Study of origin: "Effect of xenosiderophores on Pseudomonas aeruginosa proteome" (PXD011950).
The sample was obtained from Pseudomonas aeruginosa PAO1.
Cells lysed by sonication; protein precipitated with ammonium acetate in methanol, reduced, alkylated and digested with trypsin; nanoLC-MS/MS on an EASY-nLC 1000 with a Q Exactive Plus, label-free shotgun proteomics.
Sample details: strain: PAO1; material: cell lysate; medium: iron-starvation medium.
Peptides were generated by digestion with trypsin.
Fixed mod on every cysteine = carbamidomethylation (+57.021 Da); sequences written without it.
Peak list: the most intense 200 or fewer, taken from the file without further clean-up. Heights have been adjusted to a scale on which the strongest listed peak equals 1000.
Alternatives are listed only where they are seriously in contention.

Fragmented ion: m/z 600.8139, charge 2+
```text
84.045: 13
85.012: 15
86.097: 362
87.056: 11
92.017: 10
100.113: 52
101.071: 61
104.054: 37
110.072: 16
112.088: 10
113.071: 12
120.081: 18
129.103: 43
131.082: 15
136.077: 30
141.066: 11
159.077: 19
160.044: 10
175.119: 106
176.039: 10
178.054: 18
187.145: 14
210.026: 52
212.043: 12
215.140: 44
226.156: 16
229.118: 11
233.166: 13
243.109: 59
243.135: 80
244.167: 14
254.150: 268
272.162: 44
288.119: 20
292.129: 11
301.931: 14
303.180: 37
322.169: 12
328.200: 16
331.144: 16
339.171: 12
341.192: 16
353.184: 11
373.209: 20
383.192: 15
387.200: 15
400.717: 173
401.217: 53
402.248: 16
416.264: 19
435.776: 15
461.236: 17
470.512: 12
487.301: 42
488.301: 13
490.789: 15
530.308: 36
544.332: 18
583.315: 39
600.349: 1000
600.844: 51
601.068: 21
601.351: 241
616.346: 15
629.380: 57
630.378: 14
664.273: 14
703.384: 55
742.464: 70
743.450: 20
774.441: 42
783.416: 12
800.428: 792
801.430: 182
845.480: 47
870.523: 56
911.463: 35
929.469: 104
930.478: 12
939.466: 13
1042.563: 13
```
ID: GTLEPSEALQR
How sure: 99%
Mods: none | Molecular formula: C50H85N15O19 | Precursor mass error: -1.1 ppm | Backbone bonds with an ion: 9 of 10 | Measured neutral mass: 1199.613 Da | Stretches of unproven order: G1-T2
Fragment annotation: 84.045: E-H2O immonium | 86.097: L/I immonium | 101.071: Q immonium | 112.088: R-NH3 immonium | 131.082: a2 | 141.066: b2-H2O | 159.077: b2 | 175.119: y1 | 187.145: internal TL-CO | 215.140: internal TL | 243.135: internal LE | 244.167: a3 | 254.150: b3-H2O | 272.162: b3 | 288.119: internal SEA | 303.180: y2 | 383.192: b4-H2O | 400.717: y7^2 | 401.217: y7^2 isotope | 416.264: y3 | 487.301: y4 | 488.301: y4 isotope | 616.346: y5 | 703.384: y6 | 783.416: y7-NH3 | 800.428: y7 | 801.430: y7 isotope | 911.463: y8-H2O | 929.469: y8 | 930.478: y8 isotope | 1042.563: y9